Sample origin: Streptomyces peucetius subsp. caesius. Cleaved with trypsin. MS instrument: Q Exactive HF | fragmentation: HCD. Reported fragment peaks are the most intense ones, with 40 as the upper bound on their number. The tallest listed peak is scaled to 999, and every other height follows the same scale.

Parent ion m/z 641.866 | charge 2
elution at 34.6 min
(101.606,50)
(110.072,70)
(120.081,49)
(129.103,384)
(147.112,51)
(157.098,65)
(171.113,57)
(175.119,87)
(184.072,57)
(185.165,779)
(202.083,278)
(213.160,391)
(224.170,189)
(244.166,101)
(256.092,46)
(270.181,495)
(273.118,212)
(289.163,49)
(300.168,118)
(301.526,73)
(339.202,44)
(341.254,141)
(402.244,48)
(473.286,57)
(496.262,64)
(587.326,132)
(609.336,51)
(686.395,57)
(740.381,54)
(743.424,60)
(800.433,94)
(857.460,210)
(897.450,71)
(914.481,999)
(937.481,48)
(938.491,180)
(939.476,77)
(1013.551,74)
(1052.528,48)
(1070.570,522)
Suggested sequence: VIGVGGGGVNAINR
Reliability: 99%
Formula: C54H95N19O17
Share of listed intensity explained: 70%
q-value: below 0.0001
Protein match: Cell division protein FtsZ (ftsZ, A0ABY6I3R2)
Observed mass: 1281.717 Da
Order not fixed by the main ion series: V1-I2
Matched peaks:
ion	m/z
int. GV-CO	129.103
int. GV	157.098
int. IG	171.113
y1	175.119
a2	185.165
b2	213.160
b3	270.181
y2	289.163
y3	402.244
y4	473.286
y5	587.326
y6	686.395
y7	743.424
y8	800.433
y9	857.460
y10-NH3	897.450
y10	914.481
y11	1013.551
y12	1070.570